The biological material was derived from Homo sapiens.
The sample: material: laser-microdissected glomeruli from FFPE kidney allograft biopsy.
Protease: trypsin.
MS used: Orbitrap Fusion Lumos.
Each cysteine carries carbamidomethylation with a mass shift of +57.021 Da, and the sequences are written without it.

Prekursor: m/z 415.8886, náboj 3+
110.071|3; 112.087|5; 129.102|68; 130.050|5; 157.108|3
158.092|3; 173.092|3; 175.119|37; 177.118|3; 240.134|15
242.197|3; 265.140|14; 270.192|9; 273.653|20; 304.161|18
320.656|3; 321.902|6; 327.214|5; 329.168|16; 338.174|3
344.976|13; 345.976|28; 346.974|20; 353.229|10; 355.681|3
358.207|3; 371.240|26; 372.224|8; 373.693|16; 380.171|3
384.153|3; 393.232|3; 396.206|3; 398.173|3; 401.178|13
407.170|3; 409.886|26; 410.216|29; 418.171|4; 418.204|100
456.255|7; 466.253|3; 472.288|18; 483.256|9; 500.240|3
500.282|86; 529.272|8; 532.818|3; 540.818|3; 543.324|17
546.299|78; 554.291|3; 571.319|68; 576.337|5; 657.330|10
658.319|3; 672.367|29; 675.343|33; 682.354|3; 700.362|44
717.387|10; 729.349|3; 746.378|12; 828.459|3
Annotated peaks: 112.087 (imm. R-NH3) | 157.108 (y1-H2O) | 158.092 (y1-NH3) | 175.119 (y1) | 177.118 (b3-H2O²⁺) | 242.197 (a2) | 265.140 (y4-NH3²⁺) | 270.192 (b2) | 273.653 (y4²⁺) | 304.161 (y2) | 329.168 (y5-H2O²⁺) | 338.174 (y5²⁺) | 353.229 (b3-H2O) | 371.240 (b3) | 373.693 (y6²⁺) | 401.178 (y3-NH3) | 409.886 (precursor-H2O³⁺) | 410.216 (precursor-NH3³⁺) | 418.204 (y3) | 472.288 (a4) | 483.256 (b4-NH3) | 500.282 (b4) | 529.272 (y4-NH3) | 543.324 (a5) | 546.299 (y4) | 554.291 (b5-NH3) | 571.319 (b5) | 657.330 (y5-H2O) | 658.319 (y5-NH3) | 672.367 (a6) | 675.343 (y5) | 682.354 (b6-H2O) | 700.362 (b6) | 729.349 (y6-NH3) | 746.378 (y6) | 828.459 (b7)
What it could be: {"RITEAEKNER": 0.99}
Monoisotopic mass: 1244.6473 Da
Intensity explained: 77%
Cleavages seen: 8 of 9
Protein's organism: Homo sapiens